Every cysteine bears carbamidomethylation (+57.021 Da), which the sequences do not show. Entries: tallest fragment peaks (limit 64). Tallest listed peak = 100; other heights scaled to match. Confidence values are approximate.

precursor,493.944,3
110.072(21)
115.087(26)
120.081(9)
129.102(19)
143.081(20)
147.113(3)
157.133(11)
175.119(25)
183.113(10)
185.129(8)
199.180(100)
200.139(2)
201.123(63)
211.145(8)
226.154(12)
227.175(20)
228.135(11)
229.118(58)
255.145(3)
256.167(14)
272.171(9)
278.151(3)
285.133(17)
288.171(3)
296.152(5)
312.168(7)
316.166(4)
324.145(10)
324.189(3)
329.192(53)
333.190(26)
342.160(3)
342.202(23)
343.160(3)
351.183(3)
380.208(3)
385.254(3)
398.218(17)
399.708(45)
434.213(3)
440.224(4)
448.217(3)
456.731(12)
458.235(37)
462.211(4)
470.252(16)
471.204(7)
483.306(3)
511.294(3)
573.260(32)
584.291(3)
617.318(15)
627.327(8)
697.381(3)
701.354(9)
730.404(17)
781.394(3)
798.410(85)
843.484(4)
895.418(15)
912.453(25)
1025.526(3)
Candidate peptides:
1) LIDLLNPKDEPGR 50%
2) LIDILNPKDEPGR 50%
Precursor neutral mass: 1478.810 Da
Peak identities for the leading candidate:
m/z 175.119: y1 +R
m/z 329.192: y3 +PG
m/z 458.235: y4 +E
m/z 573.260: y5 +D
m/z 701.354: y6 +K
m/z 351.183: y6²⁺
m/z 798.410: y7 +P
m/z 399.708: y7²⁺
m/z 912.453: y8 +N
m/z 456.731: y8²⁺
m/z 380.208: y10³⁺ +LL
m/z 627.327: y11²⁺ +D
m/z 227.175: b2 +LI
m/z 342.202: b3 +D
m/z 312.168: y3-NH3
m/z 440.224: y4-H2O
m/z 895.418: y8-NH3
m/z 448.217: y8-NH3²⁺
m/z 324.189: b3-H2O
m/z 199.180: a2
m/z 200.139: internal LN-CO
m/z 201.123: internal ID-CO
m/z 226.154: internal PK
m/z 228.135: internal LN
m/z 229.118: internal ID
Likely co-fragmented peptide: AALLFHWK/2 at m/z 493.28, with b2 143.081, y1 147.113, b3 256.167, y2 333.190, y3 470.252, y4 617.318, y5 730.404, y6 843.484

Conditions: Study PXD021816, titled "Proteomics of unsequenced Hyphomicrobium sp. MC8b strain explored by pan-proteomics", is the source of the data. The analysed material came from Hyphomicrobium sp. MC8b. Differential label-free shotgun proteomics of the unsequenced dichloromethane-degrading bacterium Hyphomicrobium sp. MC8b grown with dichloromethane or methanol as sole carbon source (five biological replicates each in the study), searched against a pan-proteome database of 13 Hyphomicrobium genomes. The aim was to identify proteins needed for dichloromethane degradation, notably the DcmA dehalogenase. Experimental condition: strain: MC8b; material: cells; medium: mineral minimal medium; time: exponential phase; genome: PRJEB40967. Digestion was done with trypsin. The mass spectrometer used for acquisition was Q Exactive HF.